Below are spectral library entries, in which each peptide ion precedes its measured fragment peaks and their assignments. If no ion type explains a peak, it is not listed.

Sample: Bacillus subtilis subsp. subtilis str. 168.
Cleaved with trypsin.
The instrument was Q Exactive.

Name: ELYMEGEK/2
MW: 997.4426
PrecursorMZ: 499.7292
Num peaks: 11
104.053 142 imm(M)
129.102 346 y1-H2O
130.087 171 y1-NH3
136.076 999 imm(Y)
137.081 51 imm(Y) M+1
147.113 276 y1
215.139 326 a2
333.177 184 y3
462.221 156 y4
593.266 270 y5
756.324 156 y6
Est. probability: 99%

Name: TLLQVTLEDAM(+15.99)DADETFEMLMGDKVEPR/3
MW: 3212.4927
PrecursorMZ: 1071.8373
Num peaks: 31
101.071 80 imm(Q)
175.119 58 y1
187.144 769 a2
200.139 106 QV-CO internal
215.139 999 b2
228.135 77 QV internal
242.150 538 LQ internal
272.172 785 y2
328.224 239 b3
355.235 67 LLQ internal
401.215 170 y3
442.265 75 LQVT internal
456.279 246 b4
500.280 55 y4
537.337 88 b5-H2O
555.350 140 b5
628.380 211 y5
800.426 253 y7
931.469 125 y8
1044.546 125 y9
1175.581 101 y10
1304.631 80 y11
1451.707 83 y12
1552.752 94 y13
1681.802 71 y14
2200.970 64 y19
2445.013 153 y21
2558.099 71 y22
2595.145 143 y23-CH4SO
2659.156 316 y23
2758.229 59 y24
Est. probability: 99%